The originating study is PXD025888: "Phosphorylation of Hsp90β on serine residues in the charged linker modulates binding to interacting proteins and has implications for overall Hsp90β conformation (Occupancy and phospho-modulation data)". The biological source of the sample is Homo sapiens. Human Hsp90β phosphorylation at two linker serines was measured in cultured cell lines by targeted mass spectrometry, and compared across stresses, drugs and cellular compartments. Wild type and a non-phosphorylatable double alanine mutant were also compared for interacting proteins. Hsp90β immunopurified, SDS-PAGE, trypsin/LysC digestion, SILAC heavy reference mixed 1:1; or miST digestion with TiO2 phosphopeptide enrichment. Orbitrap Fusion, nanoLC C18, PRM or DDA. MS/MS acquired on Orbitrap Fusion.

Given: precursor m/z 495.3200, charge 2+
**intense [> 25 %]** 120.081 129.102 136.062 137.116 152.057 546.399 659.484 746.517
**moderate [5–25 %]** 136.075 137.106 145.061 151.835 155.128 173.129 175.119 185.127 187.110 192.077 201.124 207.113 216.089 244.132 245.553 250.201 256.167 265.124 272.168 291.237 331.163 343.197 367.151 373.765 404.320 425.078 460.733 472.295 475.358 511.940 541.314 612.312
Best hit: SGVSLAALK(+8)K(+8)
How sure: secure
Modifications: a heavy SILAC label on K9 and a heavy SILAC label on K10; Calculated monoisotopic mass: 988.6252 Da; Error: +0.3 ppm; Intensity explained: 43%; Residues the ladder does not order: S1-G2
Matched peaks:
- y1-H2O, 137.12
- b2, 145.06
- y1, 155.13
- b3, 244.13
- internal-LAA, 256.17
- y2, 291.24
- b4, 331.16
- internal-SLAA, 343.20
- y7^2+, 373.77
- y3, 404.32
- y4, 475.36
- y5, 546.40
- y6, 659.48
- y7, 746.52